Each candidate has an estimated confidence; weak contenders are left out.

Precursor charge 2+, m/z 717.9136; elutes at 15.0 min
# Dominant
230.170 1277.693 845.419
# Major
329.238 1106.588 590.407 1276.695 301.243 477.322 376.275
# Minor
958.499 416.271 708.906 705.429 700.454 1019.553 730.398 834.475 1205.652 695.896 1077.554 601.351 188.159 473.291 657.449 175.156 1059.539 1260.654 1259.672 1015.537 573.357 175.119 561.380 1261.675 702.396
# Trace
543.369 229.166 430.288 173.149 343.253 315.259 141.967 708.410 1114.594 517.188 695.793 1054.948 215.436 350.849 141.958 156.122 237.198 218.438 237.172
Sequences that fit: {"[TMT6plex]-VSGQEDITK[TMT6plex]": 0.99}
Modifications: a TMT 6/10/11-plex tag on the N-terminus and a TMT 6/10/11-plex tag on K9
Elemental formula: C56[13C]8H109N13[15N]2O21
Explained intensity: 65%
Bond coverage: 8 of 8
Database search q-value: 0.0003
Protein match: Inositol-1-monophosphatase (IMPA1, A0A8V0XJA5)
Residues: 178-186
Species: Gallus gallus
Observed mass: 1433.813 Da
Labelled peaks: y1 = 376.275; y2 = 477.322; y3 = 590.407; y4 = 705.429; y5 = 834.475; y7 = 1019.553; y8 = 1106.588; b1 = 329.238; b2 = 416.271; b3 = 473.291; b4 = 601.351; b5 = 730.398; b6 = 845.419; b7 = 958.499; a1 = 301.243; a4 = 573.357; a5 = 702.396; precursor-H2O^2 = 708.906; tag ion = 230.170

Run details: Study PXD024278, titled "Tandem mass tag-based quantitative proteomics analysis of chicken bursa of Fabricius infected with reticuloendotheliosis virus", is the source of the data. Organism: Gallus gallus. Digestion of the proteins employed trypsin. The instrument was Q Exactive Plus, and the fragmentation method was HCD.